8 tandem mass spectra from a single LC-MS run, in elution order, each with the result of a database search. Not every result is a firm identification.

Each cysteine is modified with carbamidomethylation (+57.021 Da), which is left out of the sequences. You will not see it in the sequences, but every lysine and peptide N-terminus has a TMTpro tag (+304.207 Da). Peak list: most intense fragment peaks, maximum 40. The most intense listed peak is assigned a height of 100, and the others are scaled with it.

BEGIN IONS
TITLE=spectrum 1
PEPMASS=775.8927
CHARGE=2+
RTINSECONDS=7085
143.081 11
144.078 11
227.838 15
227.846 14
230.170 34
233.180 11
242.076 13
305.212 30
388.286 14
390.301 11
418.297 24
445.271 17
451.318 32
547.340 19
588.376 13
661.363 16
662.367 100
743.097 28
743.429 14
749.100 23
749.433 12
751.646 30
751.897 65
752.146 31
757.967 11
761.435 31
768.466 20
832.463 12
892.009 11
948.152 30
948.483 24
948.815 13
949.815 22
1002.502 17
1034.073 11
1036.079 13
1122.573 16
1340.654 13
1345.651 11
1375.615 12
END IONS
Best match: unassigned

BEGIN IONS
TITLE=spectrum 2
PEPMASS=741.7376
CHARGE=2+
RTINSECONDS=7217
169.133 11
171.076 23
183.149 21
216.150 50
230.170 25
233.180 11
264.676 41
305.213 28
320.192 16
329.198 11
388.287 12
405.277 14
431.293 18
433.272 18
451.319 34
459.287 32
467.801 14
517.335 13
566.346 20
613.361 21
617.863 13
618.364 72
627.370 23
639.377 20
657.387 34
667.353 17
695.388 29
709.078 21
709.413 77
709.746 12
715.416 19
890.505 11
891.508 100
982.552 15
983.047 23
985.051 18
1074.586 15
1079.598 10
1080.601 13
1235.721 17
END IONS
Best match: not identified

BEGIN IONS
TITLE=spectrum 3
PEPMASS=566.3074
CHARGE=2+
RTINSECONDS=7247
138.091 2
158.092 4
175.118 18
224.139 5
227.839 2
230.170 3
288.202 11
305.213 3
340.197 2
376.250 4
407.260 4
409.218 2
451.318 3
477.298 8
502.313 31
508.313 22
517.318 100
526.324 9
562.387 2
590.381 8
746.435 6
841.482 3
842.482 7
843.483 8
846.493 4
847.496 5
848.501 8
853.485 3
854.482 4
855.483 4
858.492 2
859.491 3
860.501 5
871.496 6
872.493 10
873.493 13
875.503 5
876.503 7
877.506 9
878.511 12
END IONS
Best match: ATLSS[Phospho]IR, probability 45% or ATLS[Phospho]SIR, probability 20% or other, probability 35%
What each peak is for the leading candidate: 158.092 -> y1-NH3; 175.118 -> y1; 288.202 -> y2; 305.213 -> cleaved tag; 376.250 -> b1; 477.298 -> b2; 517.318 -> parent-H3PO4^2+; 562.387 -> a3; 590.381 -> b3; 746.435 -> b5-H3PO4

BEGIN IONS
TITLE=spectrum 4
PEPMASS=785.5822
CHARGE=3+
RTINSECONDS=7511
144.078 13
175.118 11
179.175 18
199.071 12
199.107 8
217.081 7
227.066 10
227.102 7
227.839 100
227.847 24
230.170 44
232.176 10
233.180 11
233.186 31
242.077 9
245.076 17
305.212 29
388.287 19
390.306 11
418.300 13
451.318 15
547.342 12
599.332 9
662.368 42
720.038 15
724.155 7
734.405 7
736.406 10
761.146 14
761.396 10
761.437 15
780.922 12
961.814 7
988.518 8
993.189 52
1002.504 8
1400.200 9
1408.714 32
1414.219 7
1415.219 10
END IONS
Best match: no confident match

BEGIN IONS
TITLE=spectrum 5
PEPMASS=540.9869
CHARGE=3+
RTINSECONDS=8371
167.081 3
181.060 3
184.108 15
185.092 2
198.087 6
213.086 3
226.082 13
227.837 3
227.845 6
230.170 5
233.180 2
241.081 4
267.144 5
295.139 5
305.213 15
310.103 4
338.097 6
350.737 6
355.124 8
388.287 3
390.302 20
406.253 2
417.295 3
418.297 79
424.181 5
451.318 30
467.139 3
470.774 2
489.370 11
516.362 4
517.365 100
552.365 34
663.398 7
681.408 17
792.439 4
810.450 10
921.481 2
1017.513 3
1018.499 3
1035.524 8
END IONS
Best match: unidentified

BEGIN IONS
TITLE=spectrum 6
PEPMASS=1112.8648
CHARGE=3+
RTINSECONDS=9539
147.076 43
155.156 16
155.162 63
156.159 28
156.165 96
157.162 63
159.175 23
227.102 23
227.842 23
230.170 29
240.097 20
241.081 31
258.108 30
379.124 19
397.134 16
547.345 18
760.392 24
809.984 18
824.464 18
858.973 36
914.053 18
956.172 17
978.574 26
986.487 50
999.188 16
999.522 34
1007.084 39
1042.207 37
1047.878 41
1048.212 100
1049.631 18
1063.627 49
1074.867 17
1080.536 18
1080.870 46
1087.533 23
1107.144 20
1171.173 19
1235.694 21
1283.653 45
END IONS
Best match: no confident match

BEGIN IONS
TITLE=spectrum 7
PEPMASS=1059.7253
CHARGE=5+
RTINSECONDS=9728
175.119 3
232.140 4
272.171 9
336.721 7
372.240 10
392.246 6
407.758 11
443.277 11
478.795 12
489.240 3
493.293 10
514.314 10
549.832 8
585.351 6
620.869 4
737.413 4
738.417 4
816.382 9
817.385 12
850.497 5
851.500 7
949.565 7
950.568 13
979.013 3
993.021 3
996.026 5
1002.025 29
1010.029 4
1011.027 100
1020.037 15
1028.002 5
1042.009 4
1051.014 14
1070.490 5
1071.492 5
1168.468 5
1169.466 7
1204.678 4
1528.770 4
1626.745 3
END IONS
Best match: LCKAMS[Phospho]LGS[Phospho]VTFTDVAIDFSQDEWEWLNLAQRSLYK, probability 10% or LCKAMSLGS[Phospho]VTFTDVAIDFS[Phospho]QDEWEWLNLAQRSLYK, probability 5% or DQEEALSLDRSSTIASDHVVDTQDLTEFLDEASSPGEFAVFLLHR, probability 5% or LCKAMS[Phospho]LGSVTFTDVAIDFS[Phospho]QDEWEWLNLAQRSLYK, probability 5% or other, probability 75%
What each peak is for the leading candidate: 407.758 -> y4^2+; 549.832 -> y6^2+; 585.351 -> y7^2+

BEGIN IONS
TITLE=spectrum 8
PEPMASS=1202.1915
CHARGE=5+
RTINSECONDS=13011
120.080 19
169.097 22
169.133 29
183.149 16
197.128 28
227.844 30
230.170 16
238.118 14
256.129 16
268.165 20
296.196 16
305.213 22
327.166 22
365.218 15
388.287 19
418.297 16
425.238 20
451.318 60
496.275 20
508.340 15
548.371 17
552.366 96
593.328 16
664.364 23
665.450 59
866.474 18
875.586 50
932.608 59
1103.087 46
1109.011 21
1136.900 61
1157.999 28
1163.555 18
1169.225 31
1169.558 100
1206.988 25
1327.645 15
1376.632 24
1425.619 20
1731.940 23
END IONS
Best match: unidentified

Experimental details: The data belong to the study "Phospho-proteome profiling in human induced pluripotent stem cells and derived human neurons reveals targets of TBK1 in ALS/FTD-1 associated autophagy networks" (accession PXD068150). The sample derives from Homo sapiens. Sample details: method: TMTpro 18-plex, Orbitrap HCD MS2. Peptides were produced with trypsin as the protease. The data were collected using HCD fragmentation.